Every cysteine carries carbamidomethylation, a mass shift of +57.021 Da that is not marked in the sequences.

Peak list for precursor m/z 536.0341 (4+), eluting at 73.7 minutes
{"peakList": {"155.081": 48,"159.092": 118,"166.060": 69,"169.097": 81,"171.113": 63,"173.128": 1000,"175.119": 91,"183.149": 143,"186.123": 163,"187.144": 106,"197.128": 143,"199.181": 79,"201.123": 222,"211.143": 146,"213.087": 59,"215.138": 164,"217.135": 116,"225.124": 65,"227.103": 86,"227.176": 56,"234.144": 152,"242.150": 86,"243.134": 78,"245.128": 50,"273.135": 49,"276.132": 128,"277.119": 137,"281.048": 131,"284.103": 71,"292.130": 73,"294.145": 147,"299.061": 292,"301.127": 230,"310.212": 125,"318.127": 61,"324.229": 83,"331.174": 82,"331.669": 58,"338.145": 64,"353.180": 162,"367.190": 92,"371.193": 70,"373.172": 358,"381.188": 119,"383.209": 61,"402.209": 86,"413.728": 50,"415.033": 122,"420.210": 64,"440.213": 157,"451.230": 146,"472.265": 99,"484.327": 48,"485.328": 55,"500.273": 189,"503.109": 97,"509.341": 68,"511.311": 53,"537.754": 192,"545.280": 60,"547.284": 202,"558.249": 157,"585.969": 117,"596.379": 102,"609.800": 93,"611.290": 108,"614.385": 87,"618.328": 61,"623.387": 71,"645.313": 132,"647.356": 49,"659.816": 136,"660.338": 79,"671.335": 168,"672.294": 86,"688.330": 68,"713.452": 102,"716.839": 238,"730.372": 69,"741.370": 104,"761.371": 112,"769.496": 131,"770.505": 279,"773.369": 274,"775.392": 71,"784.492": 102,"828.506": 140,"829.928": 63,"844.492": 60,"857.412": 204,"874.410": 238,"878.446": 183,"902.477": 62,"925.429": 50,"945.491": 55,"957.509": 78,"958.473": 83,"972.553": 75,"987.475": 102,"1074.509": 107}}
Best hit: SIGKPLLGGPFSLTTHDGESK [99%]
Modifications: none
Calculated monoisotopic mass: 2140.1164 Da
Mass error: -4.3 ppm
Bond coverage: 14 of 20
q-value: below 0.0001
Neutral mass: 2140.107 Da
What each peak is:
173.13 a2
201.12 b2
234.14 y2
242.15 b5++
292.13 y8+++
324.23 PLL internal
420.21 y4
440.21 y12+++
537.75 y10++
585.97 y17+++
596.38 b6
611.29 y11++
659.82 y12++
672.29 y6
688.33 y13++
716.84 y14++
773.37 y15++
829.93 y16++
878.45 y17++
945.49 b19-H2O++
987.48 y9
1074.51 y10
Probably mixed in: VGMAVGSPLLK (2+), giving y6 614.39, y7 713.45, y8 784.49, y10 972.55

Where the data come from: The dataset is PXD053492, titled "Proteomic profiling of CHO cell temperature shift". The biological material was derived from Cricetulus griseus. Recorded for this sample: strain: CHO-K1 (monoclonal antibody producing); material: cells; medium: SFM-II; treatment: temperature shift to 31 °C. Proteolytic enzyme: trypsin. Recorded with HCD fragmentation (instrument: Orbitrap Eclipse).